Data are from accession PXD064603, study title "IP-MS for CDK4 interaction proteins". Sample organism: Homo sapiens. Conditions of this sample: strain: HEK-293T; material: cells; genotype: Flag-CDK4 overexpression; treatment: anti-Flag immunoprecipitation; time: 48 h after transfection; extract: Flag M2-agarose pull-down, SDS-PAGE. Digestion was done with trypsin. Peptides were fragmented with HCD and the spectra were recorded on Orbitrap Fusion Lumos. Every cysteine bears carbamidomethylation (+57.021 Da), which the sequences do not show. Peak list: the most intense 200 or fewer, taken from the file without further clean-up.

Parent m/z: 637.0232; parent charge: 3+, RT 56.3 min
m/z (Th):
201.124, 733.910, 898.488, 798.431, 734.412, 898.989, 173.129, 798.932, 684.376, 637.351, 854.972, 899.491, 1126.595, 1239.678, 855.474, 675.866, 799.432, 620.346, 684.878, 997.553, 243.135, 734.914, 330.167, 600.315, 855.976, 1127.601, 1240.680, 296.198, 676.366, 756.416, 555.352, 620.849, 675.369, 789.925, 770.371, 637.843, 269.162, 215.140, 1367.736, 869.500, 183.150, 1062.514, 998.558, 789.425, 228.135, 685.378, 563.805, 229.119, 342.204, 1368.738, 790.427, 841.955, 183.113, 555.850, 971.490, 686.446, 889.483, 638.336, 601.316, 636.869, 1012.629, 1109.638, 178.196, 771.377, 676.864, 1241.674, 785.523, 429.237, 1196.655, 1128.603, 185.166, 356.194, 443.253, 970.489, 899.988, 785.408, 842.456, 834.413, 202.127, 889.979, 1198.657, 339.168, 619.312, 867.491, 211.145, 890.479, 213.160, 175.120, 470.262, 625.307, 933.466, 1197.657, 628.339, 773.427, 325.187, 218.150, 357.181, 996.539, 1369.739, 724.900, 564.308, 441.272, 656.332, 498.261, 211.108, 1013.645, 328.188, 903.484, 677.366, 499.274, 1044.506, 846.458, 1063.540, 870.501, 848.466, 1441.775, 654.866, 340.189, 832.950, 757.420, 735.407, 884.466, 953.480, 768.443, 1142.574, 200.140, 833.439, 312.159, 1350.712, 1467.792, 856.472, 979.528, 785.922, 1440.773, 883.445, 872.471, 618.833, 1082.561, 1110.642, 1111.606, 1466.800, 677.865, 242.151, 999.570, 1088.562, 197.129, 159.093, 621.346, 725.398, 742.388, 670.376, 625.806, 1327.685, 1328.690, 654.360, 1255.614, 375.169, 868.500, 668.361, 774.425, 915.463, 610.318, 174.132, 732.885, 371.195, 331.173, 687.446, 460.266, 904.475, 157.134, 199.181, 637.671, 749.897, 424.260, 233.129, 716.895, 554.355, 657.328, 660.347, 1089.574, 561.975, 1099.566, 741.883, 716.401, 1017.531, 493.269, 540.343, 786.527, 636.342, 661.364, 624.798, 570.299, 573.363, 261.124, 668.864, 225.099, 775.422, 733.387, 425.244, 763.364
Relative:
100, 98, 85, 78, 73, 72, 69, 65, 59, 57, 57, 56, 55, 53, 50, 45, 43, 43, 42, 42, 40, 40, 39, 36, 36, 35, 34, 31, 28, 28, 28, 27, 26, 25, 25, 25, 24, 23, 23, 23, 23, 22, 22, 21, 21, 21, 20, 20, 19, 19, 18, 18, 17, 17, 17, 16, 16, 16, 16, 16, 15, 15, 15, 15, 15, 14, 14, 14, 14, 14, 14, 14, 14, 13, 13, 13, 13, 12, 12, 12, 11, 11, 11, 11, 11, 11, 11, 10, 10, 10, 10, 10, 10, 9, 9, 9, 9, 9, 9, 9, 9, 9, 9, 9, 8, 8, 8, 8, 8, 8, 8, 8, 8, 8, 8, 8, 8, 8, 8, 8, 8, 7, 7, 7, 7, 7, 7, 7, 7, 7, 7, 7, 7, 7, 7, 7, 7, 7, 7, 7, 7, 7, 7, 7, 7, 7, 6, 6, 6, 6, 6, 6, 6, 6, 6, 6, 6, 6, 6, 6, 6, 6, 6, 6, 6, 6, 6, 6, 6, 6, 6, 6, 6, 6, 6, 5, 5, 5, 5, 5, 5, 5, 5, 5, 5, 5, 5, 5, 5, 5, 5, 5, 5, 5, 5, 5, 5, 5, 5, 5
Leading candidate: ISLEVQLEQLRPFSHL
Est. probability: 0.99
Not ruled out: n/a
Mods: none
Chemical formula: C87H141N23O25
Calculated monoisotopic mass: 1908.0469 Da
Mass error: +0.5 ppm
Share of listed intensity explained: 67%
Cleavages seen: 14 of 15
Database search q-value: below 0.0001
Protein: RalBP1-associated Eps domain-containing protein 1 (REPS1, Q96D71)
Position in protein: 781-796
Measured neutral mass: 1908.048 Da
Residues the ladder does not order: P12-F13
Fragment assignments: 173.129 is a2, 174.132 is a2 iso1, 183.113 is b2-18, 200.140 is internal VQ-28, 201.124 is b2, 202.127 is b2 iso1, 211.108 is internal EV-18, 215.140 is internal LE-28, 225.099 is internal SH, 228.135 is internal VQ, 229.119 is internal EV, 242.151 is internal QL, 243.135 is internal LE, 269.162 is y2, 296.198 is b3-18, 330.167 is internal SLE, 331.173 is internal SLE iso1, 342.204 is internal LEV, 356.194 is y3, 371.195 is internal QLE, 425.244 is b4-18, 429.237 is internal SLEV, 443.253 is b4, 470.262 is internal LEVQ, 563.805 is y9^2, 564.308 is y9^2 iso1, 600.315 is y5, 601.316 is y5 iso1, 620.346 is y10^2, 620.849 is y10^2 iso1, 621.346 is y10^2 iso2, 670.376 is b6, 675.369 is y11-18^2, 675.866 is y11-17^2, 676.366 is y11-17^2 iso1, 676.864 is y11-17^2 iso2, 677.366 is y11-17^2 iso3, 684.376 is y11^2, 684.878 is y11^2 iso1, 685.378 is y11^2 iso2, 724.900 is y12-18^2, 725.398 is y12-18^2 iso1, 733.910 is y12^2, 734.412 is y12^2 iso1, 734.914 is y12^2 iso2, 756.416 is y6, 757.420 is y6 iso1, 768.443 is b13-18^2, 789.425 is y13-18^2, 789.925 is y13-17^2, 790.427 is y13-17^2 iso1, 798.431 is y13^2, 798.932 is y13^2 iso1, 799.432 is y13^2 iso2, 846.458 is y14-17^2, 854.972 is y14^2, 855.474 is y14^2 iso1, 855.976 is y14^2 iso2, 856.472 is y14^2 iso3, 869.500 is y7, 870.501 is y7 iso1, 889.483 is b15^2, 889.979 is b15^2 iso1, 890.479 is b15^2 iso2, 898.488 is y15^2, 898.989 is y15^2 iso1, 899.491 is y15^2 iso2, 899.988 is y15^2 iso3, 997.553 is y8, 998.558 is y8 iso1, 999.570 is y8 iso2, 1126.595 is y9, 1127.601 is y9 iso1, 1128.603 is y9 iso2, 1239.678 is y10, 1240.680 is y10 iso1, 1241.674 is y10 iso2, 1350.712 is y11-17, 1367.736 is y11, 1368.738 is y11 iso1, 1369.739 is y11 iso2, 1466.800 is y12, 1467.792 is y12 iso1